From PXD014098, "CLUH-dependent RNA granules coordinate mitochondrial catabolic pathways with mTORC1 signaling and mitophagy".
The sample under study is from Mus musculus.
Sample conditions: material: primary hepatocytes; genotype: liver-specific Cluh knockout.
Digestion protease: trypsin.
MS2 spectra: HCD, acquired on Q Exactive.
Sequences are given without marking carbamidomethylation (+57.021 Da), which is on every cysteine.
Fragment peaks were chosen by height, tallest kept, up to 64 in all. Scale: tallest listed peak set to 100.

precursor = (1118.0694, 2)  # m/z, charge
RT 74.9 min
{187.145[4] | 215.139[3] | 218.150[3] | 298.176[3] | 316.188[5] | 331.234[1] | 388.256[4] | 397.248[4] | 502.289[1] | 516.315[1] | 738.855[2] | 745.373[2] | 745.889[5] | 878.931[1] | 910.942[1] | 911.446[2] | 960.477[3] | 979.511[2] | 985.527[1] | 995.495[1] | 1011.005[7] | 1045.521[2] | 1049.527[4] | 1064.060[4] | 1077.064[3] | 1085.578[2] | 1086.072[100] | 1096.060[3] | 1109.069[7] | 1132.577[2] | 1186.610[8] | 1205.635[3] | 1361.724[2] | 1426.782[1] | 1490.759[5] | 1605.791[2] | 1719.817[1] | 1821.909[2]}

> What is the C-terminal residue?
The residue is lysine (K).

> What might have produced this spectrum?
TITVSQDEGVRPSTTM(ox)QGLAK (near certain)

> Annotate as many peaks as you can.
187.145 = a2 | 215.139 = b2 | 218.150 = y2 | 298.176 = b3-H2O | 316.188 = b3 | 331.234 = y3 | 388.256 = y4 | 397.248 = b4-H2O | 502.289 = b5 | 516.315 = y5 | 745.373 = b7 | 745.889 = y14²⁺ | 910.942 = y17²⁺ | 911.446 = y17²⁺ 13C | 960.477 = y18²⁺ | 985.527 = y10-CH4SO | 1011.005 = y19²⁺ | 1049.527 = y10 | 1086.072 = p-CH4SO²⁺ | 1109.069 = p-H2O²⁺ | 1186.610 = b11 | 1205.635 = y11 | 1361.724 = y13 | 1490.759 = y14 | 1605.791 = y15 | 1719.817 = b16